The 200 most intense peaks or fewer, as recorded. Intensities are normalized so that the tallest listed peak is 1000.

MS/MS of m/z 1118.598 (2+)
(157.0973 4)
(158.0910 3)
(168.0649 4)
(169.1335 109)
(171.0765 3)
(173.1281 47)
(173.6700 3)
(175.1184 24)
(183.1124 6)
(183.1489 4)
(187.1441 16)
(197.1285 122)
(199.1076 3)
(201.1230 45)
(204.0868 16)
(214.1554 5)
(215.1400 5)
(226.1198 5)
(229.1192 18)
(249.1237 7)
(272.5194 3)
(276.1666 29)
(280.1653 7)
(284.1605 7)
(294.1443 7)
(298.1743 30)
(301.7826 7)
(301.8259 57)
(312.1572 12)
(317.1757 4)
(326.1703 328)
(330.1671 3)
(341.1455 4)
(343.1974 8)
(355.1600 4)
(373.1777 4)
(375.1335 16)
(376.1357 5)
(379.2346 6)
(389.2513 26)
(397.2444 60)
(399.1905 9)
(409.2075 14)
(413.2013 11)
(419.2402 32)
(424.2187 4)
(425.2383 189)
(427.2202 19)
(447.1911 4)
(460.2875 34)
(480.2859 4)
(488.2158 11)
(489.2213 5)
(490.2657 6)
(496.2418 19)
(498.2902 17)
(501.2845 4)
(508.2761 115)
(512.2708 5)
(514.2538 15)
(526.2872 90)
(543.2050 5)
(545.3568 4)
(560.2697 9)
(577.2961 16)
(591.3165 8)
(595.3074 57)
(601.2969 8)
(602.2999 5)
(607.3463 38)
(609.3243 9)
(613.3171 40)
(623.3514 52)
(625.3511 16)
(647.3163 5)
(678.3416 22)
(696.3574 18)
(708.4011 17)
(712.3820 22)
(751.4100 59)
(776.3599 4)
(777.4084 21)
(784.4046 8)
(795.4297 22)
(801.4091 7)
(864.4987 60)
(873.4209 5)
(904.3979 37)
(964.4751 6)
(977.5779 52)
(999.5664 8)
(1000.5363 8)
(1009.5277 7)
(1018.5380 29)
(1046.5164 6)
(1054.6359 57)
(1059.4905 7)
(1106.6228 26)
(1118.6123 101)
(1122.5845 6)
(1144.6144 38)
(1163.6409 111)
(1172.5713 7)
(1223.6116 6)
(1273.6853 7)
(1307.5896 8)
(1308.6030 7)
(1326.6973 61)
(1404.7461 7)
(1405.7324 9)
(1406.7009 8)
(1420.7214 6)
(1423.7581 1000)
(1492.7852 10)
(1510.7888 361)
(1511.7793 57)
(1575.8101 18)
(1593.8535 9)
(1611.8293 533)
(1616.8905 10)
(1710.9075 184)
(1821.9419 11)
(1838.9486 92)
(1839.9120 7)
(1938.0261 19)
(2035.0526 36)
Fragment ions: y1 175.12, y2 276.17, y3 389.25, y4 460.29, y5 623.35, y6 751.41, y7 864.50, y8 977.58, y9 1106.62, y10 1163.64, y11 1326.70, y12 1423.76, y12++ 712.38, y13 1510.79, y14 1611.83, y15 1710.91, y18++ 1018.54, b2 201.12, b3 298.17, b4 397.24, b5 526.29, b6 625.35, y1-NH3 158.09, y13-H2O 1492.79, y16-H2O 1821.94, y18-H2O++ 1009.53, b2-H2O 183.11, b3-H2O 280.17, b4-H2O 379.23, b5-H2O 508.28, b6-H2O 607.35, b8-H2O 795.43, a2 173.13, a5 498.29, int(VP-CO) 169.13, int(IT-CO) 187.14, int(VP) 197.13, int(IT) 215.14, int(VE) 229.12, int(EVT-H2O) 312.16, int(PVE) 326.17, int(EVT) 330.17, int(VPVE) 425.24, int(PYGEI) 560.27, int(PVEVTS) 613.32, y13 M+1 1511.78
Candidate sequences: {"TVPVEVTSPYGEIIQYAITR": 0.99}
Modifications: none
Cleavages seen: 18 of 19
Order not shown by the fragments: T1-V2

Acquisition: Organism(s): Sordaria macrospora. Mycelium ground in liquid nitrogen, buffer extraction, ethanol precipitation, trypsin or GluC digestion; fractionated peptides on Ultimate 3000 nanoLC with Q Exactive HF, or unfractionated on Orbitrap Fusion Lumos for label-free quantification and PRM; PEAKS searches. Enzymatic digestion was performed using trypsin.